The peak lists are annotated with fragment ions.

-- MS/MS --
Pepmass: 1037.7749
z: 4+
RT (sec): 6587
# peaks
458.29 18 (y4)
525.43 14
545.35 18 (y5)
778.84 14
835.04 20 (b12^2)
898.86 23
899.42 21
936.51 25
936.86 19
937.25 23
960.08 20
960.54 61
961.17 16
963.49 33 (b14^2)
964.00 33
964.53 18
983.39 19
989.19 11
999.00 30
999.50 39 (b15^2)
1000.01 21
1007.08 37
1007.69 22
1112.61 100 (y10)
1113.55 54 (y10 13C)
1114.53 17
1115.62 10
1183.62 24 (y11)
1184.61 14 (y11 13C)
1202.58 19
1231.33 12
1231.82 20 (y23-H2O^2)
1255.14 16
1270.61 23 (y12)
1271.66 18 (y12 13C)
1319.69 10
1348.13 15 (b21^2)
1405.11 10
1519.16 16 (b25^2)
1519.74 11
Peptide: [TMTpro]-FHSGWEPPVDVLQEAPWEVEGLASAPIEEVSPVSR (fairly confident, 90%)
Precursor error: -3.8 ppm; Matched intensity: 44%; Backbone bonds with an ion: 9 of 34; Protein match: Epidermal growth factor receptor kinase substrate 8-like protein 2 (EPS8L2, Q9H6S3); Species: Homo sapiens; Precursor neutral mass: 4147.070 Da; Order taken from the database: F1-L12, Q13-E14, P16-G21, L22-A23, P26-V30, P32-R35

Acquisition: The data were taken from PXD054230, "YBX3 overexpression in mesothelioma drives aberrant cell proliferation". The sample derives from Homo sapiens. Sample conditions: material: cultured cells; mixed conditions: mesothelioma patient-derived cell lines 7T, 8T, 13T and healthy primary control cells. The protease here was trypsin. Instrument: Orbitrap Fusion Lumos; fragmentation: CID. Low-resolution MS/MS; allow 0.5 m/z on fragment masses.